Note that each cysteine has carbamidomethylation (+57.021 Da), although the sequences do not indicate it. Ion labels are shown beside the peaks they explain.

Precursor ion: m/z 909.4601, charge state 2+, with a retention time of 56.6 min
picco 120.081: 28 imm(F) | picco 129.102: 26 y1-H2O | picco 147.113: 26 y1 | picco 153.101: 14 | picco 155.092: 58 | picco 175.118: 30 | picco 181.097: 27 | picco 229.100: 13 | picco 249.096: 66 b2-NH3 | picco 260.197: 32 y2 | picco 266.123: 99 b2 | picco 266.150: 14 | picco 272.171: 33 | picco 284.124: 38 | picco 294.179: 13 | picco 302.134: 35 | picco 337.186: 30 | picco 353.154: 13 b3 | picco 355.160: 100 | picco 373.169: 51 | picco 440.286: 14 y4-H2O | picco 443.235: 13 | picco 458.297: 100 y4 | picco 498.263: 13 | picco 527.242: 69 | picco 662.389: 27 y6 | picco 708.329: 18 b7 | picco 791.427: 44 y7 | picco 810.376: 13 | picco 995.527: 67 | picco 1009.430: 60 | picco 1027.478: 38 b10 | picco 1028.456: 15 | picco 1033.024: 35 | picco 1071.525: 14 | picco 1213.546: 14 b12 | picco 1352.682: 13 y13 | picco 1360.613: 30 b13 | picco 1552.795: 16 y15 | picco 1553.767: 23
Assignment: HQSLGGQYGVQ(deam)GFPTIK [99%]
Modified residues: deamidation on Q11 | Formula: C82H124N22O25 | Calculated monoisotopic mass: 1816.9108 Da | Precursor error: -2.8 ppm | Bonds covered: 10 of 16 | Species: Mus musculus | Neutral mass: 1816.906 Da | Stretches of unproven order: H1-Q2, G5-Q7, Y8-V10, P14-T15

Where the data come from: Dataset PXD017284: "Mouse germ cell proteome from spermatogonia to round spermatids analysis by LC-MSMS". Source organism: Mus musculus. Recorded for this sample: material: male germ cells; fraction: fraction 3. Digestion was done with trypsin. Fragmentation by HCD; spectra measured on Q Exactive HF.